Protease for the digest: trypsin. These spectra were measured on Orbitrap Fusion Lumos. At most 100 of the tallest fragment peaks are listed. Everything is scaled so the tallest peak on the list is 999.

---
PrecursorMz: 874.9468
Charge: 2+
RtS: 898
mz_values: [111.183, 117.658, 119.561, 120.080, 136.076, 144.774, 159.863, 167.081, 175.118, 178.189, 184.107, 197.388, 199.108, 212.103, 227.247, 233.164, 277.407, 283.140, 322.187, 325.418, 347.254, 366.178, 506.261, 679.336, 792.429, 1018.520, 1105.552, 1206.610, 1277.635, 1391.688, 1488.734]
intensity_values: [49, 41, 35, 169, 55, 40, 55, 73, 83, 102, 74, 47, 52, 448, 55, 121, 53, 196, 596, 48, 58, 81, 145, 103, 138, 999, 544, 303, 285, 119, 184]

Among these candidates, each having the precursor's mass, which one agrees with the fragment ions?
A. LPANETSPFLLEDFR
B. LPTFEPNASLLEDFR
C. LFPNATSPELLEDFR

C, that is, LFPNATSPELLEDFR. How many b and y ions does each candidate match? 4 for A, 4 for B and 10 for C.

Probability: 99%
Annotated peaks:
Imm-F	120.08
y1	175.12
int(PN-CO)	184.11
int(PN)	212.10
a2	233.16
int(PNA)	283.14
y2	322.19
y5	679.34
y6	792.43
y8	1018.52
y9	1105.55
y10	1206.61
y11	1277.64
y12	1391.69
y13	1488.73